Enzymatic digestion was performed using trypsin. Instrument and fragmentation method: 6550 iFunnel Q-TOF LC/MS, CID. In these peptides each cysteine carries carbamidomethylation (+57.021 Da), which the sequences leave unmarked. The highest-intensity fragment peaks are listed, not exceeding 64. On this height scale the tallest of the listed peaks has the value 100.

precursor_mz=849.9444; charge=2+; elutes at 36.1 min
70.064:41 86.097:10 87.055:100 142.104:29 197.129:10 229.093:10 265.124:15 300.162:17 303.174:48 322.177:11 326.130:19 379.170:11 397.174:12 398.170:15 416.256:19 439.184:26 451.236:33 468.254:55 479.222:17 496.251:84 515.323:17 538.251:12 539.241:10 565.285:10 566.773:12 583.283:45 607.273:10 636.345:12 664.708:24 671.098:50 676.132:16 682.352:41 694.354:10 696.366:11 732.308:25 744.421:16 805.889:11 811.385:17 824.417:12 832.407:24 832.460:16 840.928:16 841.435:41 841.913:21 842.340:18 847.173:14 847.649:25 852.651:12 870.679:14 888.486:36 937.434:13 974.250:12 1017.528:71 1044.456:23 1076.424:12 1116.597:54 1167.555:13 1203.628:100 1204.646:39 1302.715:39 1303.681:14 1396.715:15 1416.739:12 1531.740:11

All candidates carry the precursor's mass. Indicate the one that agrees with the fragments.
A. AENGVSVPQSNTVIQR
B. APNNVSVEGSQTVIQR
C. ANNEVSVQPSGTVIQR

APNNVSVEGSQTVIQR (B). b and y ions with a match: 4 for A, 14 for B and 4 for C.

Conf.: 0.99
Marked peaks:
87.055  N immonium
1203.628  y11
496.251  b5
1017.528  y9
468.254  a5
1116.597  y10
303.174  y2
583.283  b6
682.352  b7
70.064  P immonium
841.435  precursor-NH3²⁺
1302.715  y12
888.486  y8
416.256  y3
479.222  b5-NH3
811.385  b8
515.323  y4
840.928  precursor-H2O²⁺
1396.715  b14
937.434  b10-H2O
1416.739  y13
379.170  b4-H2O
229.093  internal NN
86.097  L/I immonium